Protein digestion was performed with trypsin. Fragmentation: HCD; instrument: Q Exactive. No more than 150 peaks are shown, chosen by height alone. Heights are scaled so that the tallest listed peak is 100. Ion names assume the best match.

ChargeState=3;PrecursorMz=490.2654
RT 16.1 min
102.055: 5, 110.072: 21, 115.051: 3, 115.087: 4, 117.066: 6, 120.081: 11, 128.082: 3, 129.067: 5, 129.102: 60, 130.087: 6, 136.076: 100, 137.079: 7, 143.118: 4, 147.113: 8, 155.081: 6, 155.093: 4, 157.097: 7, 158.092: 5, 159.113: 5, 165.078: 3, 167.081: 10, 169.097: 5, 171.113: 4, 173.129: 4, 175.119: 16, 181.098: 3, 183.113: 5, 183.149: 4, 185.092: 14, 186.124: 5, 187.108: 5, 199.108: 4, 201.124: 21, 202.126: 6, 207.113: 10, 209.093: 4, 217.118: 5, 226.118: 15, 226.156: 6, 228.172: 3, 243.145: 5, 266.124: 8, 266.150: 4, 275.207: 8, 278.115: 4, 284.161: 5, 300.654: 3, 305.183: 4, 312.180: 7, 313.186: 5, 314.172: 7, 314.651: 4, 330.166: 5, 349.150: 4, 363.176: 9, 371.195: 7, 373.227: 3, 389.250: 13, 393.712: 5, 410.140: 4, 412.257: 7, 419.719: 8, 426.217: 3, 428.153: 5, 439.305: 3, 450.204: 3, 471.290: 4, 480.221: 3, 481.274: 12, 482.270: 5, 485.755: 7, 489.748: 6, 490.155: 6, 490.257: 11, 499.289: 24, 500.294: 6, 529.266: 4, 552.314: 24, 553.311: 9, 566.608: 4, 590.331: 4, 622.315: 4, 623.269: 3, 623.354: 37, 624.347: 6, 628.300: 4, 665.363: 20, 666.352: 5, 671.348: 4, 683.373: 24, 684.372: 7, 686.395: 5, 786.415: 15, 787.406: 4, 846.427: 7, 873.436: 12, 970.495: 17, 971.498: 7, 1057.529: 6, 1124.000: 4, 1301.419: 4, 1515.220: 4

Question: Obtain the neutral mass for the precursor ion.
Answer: By the relation M = (m/z − 1.00728) × 3, M is 1467.774 Da.

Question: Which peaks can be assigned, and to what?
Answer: y1+ at 147.11; y2+ at 275.21; y3+ at 389.25; y4+ at 552.31; y5+ at 623.35; y5++ at 312.18; y6+ at 786.42; y6++ at 393.71; y7+ at 873.44; y8+ at 970.50; y8++ at 485.76; y9+ at 1057.53; y9++ at 529.27; y11++ at 622.32; b2+ at 226.16; b3++ at 157.10; b4+ at 412.26; b5+ at 499.29; b7+ at 683.37; b8+ at 846.43; y1-H2O+ at 129.10; y1-NH3+ at 130.09; b5-H2O+ at 481.27; b7-H2O+ at 665.36; b7-NH3+ at 666.35; a5+ at 471.29; int SV-CO at 159.11; int PS-H2O at 167.08; int SV-H2O at 169.10; int PS at 185.09; int SV at 187.11; int NK at 243.15; int PSV-H2O at 266.15; int YN at 278.12; int PSV at 284.16; int AYN at 349.15; int PSVS at 371.20; Imm-Y at 136.08; Imm-Y isotope at 137.08; b5+ isotope at 500.29; b7+ isotope at 684.37; y8+ isotope at 971.50

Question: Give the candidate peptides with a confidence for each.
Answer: KPSVSPSYAYNKK
ID confidence: 99%

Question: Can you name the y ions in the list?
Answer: y1, y2, y3, y4, y5, y6, y7, y8, y9 and y11.